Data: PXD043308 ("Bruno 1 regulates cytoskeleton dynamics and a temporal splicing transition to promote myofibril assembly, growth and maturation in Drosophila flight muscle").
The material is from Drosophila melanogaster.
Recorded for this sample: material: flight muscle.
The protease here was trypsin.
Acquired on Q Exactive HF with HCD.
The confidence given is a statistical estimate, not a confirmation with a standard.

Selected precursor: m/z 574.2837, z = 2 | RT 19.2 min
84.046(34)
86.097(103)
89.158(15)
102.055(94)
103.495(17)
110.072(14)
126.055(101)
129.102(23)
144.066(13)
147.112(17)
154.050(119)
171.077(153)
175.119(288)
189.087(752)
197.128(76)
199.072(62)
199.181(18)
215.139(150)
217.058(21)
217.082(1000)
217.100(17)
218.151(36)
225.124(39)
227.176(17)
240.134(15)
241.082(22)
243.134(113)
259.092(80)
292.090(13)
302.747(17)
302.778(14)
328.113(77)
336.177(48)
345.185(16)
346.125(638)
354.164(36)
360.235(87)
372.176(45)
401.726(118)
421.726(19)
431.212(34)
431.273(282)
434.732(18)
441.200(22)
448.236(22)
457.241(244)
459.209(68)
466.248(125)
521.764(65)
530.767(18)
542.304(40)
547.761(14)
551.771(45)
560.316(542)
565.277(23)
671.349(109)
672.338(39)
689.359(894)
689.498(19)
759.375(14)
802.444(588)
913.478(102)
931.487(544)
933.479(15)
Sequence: TDEIEEKQR, moderate
Neutral mass: 1146.553 Da
Peak identities:
immonium E-H2O: 84.046
immonium L/I: 86.097
immonium E: 102.055
y1: 175.119
a2: 189.087
b2-H2O: 199.072
internal-EI-CO: 215.139
b2: 217.082
internal-EI-H2O: 225.124
internal-EE-H2O: 241.082
internal-EI: 243.134
internal-EE: 259.092
b3-H2O: 328.113
y5-H2O++: 336.177
y5++: 345.185
b3: 346.125
internal-EIE-H2O: 354.164
internal-EIE: 372.176
y6++: 401.726
a4: 431.212
y3: 431.273
b4-H2O: 441.200
y7-H2O++: 457.241
b4: 459.209
y7++: 466.248
y4-H2O: 542.304
y4: 560.316
prec-H2O++: 565.277
y5-H2O: 671.349
y5-NH3: 672.338
y5: 689.359
y6: 802.444
y7-H2O: 913.478
y7: 931.487